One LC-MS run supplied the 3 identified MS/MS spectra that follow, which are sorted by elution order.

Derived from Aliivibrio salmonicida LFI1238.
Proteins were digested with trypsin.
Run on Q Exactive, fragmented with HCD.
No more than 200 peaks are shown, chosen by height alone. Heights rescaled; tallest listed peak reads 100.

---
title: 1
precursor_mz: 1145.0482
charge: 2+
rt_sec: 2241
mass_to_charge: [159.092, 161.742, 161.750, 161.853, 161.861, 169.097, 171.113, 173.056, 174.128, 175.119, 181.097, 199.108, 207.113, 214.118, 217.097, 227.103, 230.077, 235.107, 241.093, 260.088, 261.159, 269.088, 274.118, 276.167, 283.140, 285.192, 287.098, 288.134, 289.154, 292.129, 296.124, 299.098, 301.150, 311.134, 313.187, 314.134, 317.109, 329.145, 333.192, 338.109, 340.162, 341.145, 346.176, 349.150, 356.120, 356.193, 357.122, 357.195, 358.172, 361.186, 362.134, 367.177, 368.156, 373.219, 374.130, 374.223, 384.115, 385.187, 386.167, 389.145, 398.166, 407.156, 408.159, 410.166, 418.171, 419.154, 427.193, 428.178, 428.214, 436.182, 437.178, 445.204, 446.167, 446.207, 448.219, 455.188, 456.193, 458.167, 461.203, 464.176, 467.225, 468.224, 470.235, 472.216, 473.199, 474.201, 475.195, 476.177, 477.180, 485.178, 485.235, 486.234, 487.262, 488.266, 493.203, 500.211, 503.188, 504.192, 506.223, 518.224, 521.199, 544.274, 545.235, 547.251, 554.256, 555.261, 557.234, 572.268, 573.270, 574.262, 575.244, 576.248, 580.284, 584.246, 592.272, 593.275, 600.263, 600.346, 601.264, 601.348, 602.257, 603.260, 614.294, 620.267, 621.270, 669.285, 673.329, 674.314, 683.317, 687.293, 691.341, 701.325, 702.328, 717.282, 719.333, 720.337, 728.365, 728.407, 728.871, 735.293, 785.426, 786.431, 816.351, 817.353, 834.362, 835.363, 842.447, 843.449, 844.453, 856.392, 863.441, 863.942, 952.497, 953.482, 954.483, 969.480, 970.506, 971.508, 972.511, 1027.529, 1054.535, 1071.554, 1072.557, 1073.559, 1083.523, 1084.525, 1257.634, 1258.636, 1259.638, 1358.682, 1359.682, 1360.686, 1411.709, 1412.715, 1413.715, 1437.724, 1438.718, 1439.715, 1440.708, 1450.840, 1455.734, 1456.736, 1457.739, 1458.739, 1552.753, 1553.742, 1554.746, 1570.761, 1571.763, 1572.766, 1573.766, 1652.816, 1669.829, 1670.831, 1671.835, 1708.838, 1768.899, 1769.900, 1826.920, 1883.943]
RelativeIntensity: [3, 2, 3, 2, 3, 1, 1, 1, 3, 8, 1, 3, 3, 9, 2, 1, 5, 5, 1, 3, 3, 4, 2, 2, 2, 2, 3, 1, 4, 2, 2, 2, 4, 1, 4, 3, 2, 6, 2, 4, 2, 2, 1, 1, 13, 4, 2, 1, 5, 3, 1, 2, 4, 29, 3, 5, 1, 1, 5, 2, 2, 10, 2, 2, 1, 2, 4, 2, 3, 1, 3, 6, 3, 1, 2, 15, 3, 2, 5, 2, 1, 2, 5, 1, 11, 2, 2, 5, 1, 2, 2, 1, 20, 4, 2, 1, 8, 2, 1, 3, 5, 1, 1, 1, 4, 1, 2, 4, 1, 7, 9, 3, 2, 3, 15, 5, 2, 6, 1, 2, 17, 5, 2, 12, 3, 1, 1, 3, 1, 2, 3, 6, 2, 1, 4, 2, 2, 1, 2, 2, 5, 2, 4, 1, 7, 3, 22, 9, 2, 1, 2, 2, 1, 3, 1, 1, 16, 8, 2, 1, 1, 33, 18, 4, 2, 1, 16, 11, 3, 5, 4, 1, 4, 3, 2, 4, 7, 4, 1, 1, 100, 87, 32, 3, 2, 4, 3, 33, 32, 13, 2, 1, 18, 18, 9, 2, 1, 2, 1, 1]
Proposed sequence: FSGDGGVVDPTWTQGGQINPTR (very high)
Modified residues: none
Chemical formula: C99H149N29O34
Precursor error: -0.1 ppm
Backbone bonds with an ion: 20 of 21
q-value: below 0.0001
Peak labels:
immonium W	159.09
internal-PT-CO	171.11
internal-GD	173.06
y1+	175.12
internal-PT-H2O	181.10
internal-PT	199.11
a2+	207.11
internal-GGV	214.12
b2-H2O+	217.10
internal-GDG	230.08
b2+	235.11
internal-SGD	260.09
b3-H2O+	274.12
y2+	276.17
internal-GDGG	287.10
internal-TW	288.13
b3+	292.13
internal-DPT-H2O	296.12
internal-GGVV	313.19
internal-DPT	314.13
internal-SGDG	317.11
internal-DGGV	329.15
y3-NH3+	356.19
y3-NH3+ isotope	357.20
internal-PTW-H2O	367.18
y3+	373.22
y3+ isotope	374.22
internal-PTW	385.19
b4-H2O+	389.15
b4+	407.16
b4+ isotope	408.16
a5+	436.18
b5-H2O+	446.17
b5+	464.18
y4-NH3+	470.24
internal-PTWT	486.23
y4+	487.26
y4+ isotope	488.27
a6+	493.20
internal-DPTW	500.21
b6-H2O+	503.19
b6-H2O+ isotope	504.19
b6+	521.20
a7+	592.27
a7+ isotope	593.28
y5+	600.35
y5+ isotope	601.35
b7-H2O+	602.26
b7-H2O+ isotope	603.26
internal-PTWTQ	614.29
b7+	620.27
b7+ isotope	621.27
a8+	691.34
b8-H2O+	701.33
b8-H2O+ isotope	702.33
b8+	719.33
b8+ isotope	720.34
y13++	728.37
y6+	728.41
y13++ isotope	728.87
y7+	785.43
y7+ isotope	786.43
b9-H2O+	816.35
b9-H2O+ isotope	817.35
b9+	834.36
b9+ isotope	835.36
y8+	842.45
y8+ isotope	843.45
y8+ 2nd isotope	844.45
y9-H2O+	952.50
y9-NH3+	953.48
y9-NH3+ isotope	954.48
y9+	970.51
y9+ isotope	971.51
y9+ 2nd isotope	972.51
y10-NH3+	1054.54
y10+	1071.55
y10+ isotope	1072.56
y10+ 2nd isotope	1073.56
y11+	1257.63
y11+ isotope	1258.64
y11+ 2nd isotope	1259.64
y12+	1358.68
y12+ isotope	1359.68
y12+ 2nd isotope	1360.69
y13-H2O+	1437.72
y13-NH3+	1438.72
y13-NH3+ isotope	1439.72
y13-NH3+ 2nd isotope	1440.71
y13+	1455.73
y13+ isotope	1456.74
y13+ 2nd isotope	1457.74
y13+ 3rd isotope	1458.74
y14-H2O+	1552.75
y14-NH3+	1553.74
y14-NH3+ isotope	1554.75
y14+	1570.76
y14+ isotope	1571.76
y14+ 2nd isotope	1572.77
y14+ 3rd isotope	1573.77
y15+	1669.83
y15+ isotope	1670.83
y15+ 2nd isotope	1671.84
y16+	1768.90
y16+ isotope	1769.90

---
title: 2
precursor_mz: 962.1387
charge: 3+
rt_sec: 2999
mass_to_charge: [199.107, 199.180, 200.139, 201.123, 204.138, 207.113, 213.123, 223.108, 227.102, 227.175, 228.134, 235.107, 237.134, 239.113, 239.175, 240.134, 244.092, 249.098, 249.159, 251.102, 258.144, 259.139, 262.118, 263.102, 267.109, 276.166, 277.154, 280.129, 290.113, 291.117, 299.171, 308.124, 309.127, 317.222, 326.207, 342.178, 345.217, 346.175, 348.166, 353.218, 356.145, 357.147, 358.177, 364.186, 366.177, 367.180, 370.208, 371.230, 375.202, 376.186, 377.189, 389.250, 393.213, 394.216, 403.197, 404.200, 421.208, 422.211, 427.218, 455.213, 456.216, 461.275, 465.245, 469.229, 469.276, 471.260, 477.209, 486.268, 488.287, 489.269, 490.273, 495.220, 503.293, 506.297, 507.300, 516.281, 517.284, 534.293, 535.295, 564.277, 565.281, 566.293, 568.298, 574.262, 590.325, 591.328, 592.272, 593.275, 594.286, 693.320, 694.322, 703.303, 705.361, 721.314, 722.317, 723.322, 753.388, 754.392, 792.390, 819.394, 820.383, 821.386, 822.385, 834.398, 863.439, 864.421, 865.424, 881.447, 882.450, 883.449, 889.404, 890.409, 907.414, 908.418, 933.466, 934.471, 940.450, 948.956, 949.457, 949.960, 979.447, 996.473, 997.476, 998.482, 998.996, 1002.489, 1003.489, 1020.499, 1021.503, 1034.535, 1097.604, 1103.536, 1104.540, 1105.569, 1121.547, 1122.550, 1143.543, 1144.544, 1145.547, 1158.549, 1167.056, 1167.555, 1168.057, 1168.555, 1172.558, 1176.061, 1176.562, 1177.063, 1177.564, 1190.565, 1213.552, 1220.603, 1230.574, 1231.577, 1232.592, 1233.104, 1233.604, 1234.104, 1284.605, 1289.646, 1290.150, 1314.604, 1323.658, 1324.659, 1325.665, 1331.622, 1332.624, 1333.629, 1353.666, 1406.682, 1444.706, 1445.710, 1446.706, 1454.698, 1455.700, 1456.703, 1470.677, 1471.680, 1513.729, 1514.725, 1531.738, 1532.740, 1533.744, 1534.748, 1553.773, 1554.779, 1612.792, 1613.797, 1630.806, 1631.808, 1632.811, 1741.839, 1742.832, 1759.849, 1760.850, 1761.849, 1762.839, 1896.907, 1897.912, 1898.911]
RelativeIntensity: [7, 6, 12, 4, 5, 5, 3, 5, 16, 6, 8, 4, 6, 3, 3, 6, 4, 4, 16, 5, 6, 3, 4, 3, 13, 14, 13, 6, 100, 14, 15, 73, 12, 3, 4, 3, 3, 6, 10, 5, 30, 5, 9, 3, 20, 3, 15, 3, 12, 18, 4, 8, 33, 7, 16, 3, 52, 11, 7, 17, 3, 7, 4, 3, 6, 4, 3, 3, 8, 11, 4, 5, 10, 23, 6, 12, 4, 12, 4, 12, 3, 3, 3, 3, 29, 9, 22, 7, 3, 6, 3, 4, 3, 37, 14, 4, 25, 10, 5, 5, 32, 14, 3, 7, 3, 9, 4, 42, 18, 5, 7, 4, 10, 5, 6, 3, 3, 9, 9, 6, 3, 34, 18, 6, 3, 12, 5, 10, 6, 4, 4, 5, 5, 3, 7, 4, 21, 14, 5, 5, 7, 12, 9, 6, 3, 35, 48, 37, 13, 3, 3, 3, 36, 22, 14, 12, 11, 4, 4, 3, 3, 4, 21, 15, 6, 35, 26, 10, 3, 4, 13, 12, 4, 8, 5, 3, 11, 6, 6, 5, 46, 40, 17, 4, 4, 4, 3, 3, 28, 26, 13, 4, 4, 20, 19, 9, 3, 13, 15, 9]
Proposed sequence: GSYLLPEEVHEVSLTSFDQYSNLTR (very high)
Modified residues: none
Chemical formula: C128H194N32O44
Precursor error: +0.6 ppm
Backbone bonds with an ion: 18 of 24
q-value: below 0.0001
Peak labels:
internal-PE-CO	199.11
internal-LL-CO	199.18
internal-NL-CO	200.14
internal-SL	201.12
internal-SF-CO	207.11
internal-SY-CO	223.11
internal-PE	227.10
internal-LL	227.18
internal-NL	228.13
internal-SF	235.11
internal-VH	237.13
internal-HE-CO	239.11
internal-DQ	244.09
internal-HE-H2O	249.10
internal-YL-CO	249.16
internal-SY	251.10
y2-NH3+	259.14
internal-FD	263.10
internal-HE	267.11
y2+	276.17
internal-YL	277.15
a3+	280.13
b3-H2O+	290.11
b3-H2O+ isotope	291.12
b3+	308.12
b3+ isotope	309.13
internal-SYL-H2O	346.18
internal-EVH-H2O	348.17
internal-PEE	356.15
internal-PEE isotope	357.15
internal-SYL	364.19
internal-EVH	366.18
internal-EVH isotope	367.18
y3+	389.25
a4+	393.21
a4+ isotope	394.22
b4-H2O+	403.20
b4-H2O+ isotope	404.20
b4+	421.21
b4+ isotope	422.21
internal-PEEV	455.21
internal-PEEV isotope	456.22
internal-VHEV	465.25
internal-LPEE	469.23
y4-NH3+	486.27
internal-EEVH	495.22
y4+	503.29
a5+	506.30
a5+ isotope	507.30
b5-H2O+	516.28
b5-H2O+ isotope	517.28
b5+	534.29
b5+ isotope	535.30
y5+	590.33
y5+ isotope	591.33
internal-PEEVH	592.27
internal-PEEVH isotope	593.28
internal-PEEVHE	721.31
internal-PEEVHE isotope	722.32
internal-PEEVHE 2nd isotope	723.32
y6+	753.39
y6+ isotope	754.39
y7-H2O+	863.44
y7-NH3+	864.42
y7-NH3+ isotope	865.42
y7+	881.45
y7+ isotope	882.45
y7+ 2nd isotope	883.45
y16-NH3++	940.45
y16++	948.96
y16++ isotope	949.46
y16++ 2nd isotope	949.96
y8-NH3+	979.45
y8+	996.47
y8+ isotope	997.48
y8+ 2nd isotope	998.48
b18++	1002.49
y9+	1143.54
y9+ isotope	1144.54
y9+ 2nd isotope	1145.55
y20-H2O++	1167.06
y20-NH3++	1167.56
y20-NH3++ isotope	1168.06
y20-NH3++ 2nd isotope	1168.56
y20++	1176.06
y20++ isotope	1176.56
y20++ 2nd isotope	1177.06
y20++ 3rd isotope	1177.56
y10-NH3+	1213.55
y10+	1230.57
y10+ isotope	1231.58
y11-NH3+	1314.60
a12+	1325.67
y11+	1331.62
y11+ isotope	1332.62
y11+ 2nd isotope	1333.63
b12+	1353.67
y12+	1444.71
y12+ isotope	1445.71
y12+ 2nd isotope	1446.71
y13-H2O+	1513.73
y13-H2O+ isotope	1514.73
y13+	1531.74
y13+ isotope	1532.74
y13+ 2nd isotope	1533.74
y13+ 3rd isotope	1534.75
b14+	1553.77
b14+ isotope	1554.78
y14-H2O+	1612.79
y14-H2O+ isotope	1613.80
y14+	1630.81
y14+ isotope	1631.81
y14+ 2nd isotope	1632.81
y15-NH3+	1742.83
y15+	1759.85
y15+ isotope	1760.85
y15+ 2nd isotope	1761.85
y15+ 3rd isotope	1762.84
y16+	1896.91
y16+ isotope	1897.91
y16+ 2nd isotope	1898.91

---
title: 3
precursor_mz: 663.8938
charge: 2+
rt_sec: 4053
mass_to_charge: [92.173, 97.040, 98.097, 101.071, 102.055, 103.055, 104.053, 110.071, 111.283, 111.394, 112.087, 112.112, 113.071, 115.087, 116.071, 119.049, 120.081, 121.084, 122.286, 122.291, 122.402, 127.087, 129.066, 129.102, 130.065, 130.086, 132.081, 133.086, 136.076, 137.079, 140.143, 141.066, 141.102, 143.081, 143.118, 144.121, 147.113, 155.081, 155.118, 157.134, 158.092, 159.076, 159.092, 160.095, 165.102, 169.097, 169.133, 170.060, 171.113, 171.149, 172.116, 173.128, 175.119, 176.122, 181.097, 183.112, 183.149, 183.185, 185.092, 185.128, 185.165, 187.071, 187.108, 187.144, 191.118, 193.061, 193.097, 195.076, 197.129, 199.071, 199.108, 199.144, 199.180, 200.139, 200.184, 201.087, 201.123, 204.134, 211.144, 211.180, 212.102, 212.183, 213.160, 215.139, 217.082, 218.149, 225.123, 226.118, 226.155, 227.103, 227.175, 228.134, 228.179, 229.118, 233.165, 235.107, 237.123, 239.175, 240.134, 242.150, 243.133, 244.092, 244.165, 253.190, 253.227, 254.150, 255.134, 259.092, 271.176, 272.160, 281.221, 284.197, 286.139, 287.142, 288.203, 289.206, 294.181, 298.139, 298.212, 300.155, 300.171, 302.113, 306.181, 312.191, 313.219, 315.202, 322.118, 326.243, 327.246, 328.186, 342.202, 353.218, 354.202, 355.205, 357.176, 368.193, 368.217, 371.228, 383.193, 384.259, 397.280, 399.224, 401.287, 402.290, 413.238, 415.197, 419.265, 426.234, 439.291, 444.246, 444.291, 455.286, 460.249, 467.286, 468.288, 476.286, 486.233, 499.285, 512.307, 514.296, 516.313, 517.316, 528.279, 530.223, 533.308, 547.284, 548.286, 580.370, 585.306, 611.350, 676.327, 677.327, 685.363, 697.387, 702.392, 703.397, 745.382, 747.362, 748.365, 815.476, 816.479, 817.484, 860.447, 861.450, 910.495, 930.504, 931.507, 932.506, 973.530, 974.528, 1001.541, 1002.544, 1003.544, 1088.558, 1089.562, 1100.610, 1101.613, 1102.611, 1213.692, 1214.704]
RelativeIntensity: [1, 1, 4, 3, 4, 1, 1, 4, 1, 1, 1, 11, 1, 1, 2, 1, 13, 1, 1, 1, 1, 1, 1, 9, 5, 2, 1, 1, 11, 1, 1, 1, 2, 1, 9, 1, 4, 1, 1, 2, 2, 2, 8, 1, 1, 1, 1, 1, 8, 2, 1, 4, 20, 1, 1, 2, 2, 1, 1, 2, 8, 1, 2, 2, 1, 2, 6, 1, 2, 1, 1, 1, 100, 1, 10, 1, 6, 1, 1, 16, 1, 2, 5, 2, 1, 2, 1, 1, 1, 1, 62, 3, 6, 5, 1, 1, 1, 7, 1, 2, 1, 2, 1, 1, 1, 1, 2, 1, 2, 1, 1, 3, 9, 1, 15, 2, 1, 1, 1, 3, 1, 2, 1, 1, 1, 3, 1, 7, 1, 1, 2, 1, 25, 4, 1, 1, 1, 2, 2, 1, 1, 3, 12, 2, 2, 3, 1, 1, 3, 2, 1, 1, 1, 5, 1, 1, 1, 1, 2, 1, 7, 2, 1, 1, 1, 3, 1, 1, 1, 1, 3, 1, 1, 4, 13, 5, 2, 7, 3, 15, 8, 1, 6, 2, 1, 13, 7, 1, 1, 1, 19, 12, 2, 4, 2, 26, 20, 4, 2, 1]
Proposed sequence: IIVADLWDLLR (very high)
Modified residues: none
Chemical formula: C63H103N15O16
Precursor error: +1.8 ppm
Backbone bonds with an ion: 10 of 10
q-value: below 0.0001
Peak labels:
immonium R-NH3	112.09
internal-VA-CO	143.12
internal-VA-CO isotope	144.12
y1-NH3+	158.09
internal-AD-CO	159.08
immonium W	159.09
immonium W isotope	160.10
internal-VA	171.11
internal-VA isotope	172.12
y1+	175.12
y1+ isotope	176.12
internal-IV-CO	185.17
internal-AD	187.07
a2+	199.18
a2+ isotope	200.18
internal-DL-CO	201.12
internal-IV	213.16
b2+	227.18
b2+ isotope	228.18
internal-DL	229.12
y2-NH3+	271.18
internal-IVA	284.20
internal-VAD	286.14
internal-VAD isotope	287.14
y2+	288.20
y2+ isotope	289.21
internal-ADL	300.16
internal-LW	300.17
internal-WD	302.11
b3+	326.24
b3+ isotope	327.25
internal-DLL	342.20
y3-NH3+	384.26
b4+	397.28
internal-IVAD	399.22
y3+	401.29
y3+ isotope	402.29
internal-DLW	415.20
internal-ADLW	486.23
y4-NH3+	499.29
b5+	512.31
y4+	516.31
y4+ isotope	517.32
internal-LWDL	528.28
internal-DLWD	530.22
y5-NH3+	685.36
y5+	702.39
y5+ isotope	703.40
y6+	815.48
y6+ isotope	816.48
y6+ 2nd isotope	817.48
y7+	930.50
y7+ isotope	931.51
y7+ 2nd isotope	932.51
y8+	1001.54
y8+ isotope	1002.54
y8+ 2nd isotope	1003.54
y9+	1100.61
y9+ isotope	1101.61
y9+ 2nd isotope	1102.61
y10+	1213.69
y10+ isotope	1214.70